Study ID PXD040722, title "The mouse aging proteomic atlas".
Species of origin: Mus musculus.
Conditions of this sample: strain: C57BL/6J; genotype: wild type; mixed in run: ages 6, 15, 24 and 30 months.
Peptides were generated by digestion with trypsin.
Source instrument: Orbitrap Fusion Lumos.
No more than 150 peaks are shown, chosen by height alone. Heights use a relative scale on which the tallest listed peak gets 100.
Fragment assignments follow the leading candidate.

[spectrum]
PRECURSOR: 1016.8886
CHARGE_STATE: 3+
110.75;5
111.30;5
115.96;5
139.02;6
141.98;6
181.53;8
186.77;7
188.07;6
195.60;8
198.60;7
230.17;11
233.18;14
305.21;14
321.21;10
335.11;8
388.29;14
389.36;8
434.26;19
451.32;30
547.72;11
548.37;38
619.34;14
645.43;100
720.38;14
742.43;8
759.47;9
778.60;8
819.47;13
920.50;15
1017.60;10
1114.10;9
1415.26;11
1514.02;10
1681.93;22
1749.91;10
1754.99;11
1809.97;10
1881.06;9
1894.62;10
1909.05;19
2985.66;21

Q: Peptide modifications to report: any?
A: Yes, a TMTpro tag on the N-terminus, a TMTpro tag on K9, oxidation on M16 and a TMTpro tag on K20.

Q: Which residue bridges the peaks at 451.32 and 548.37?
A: Gap of 97.05 observed, consistent with residue mass 97.05 for proline (P).

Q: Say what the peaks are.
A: {"305.21": "tag ion", "434.26": "b1", "451.32": "y1", "548.37": "y2", "619.34": "b4", "645.43": "y3", "720.38": "b5", "759.47": "y4", "920.50": "b7", "1681.93": "b11", "1809.97": "b12", "1881.06": "a13", "1909.05": "b13"}

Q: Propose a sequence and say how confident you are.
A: [+304.2071]-EGGATVTVK[+304.2071]DDQVFSM[+15.9949]NPPK[+304.2071]
ID confidence: 0.99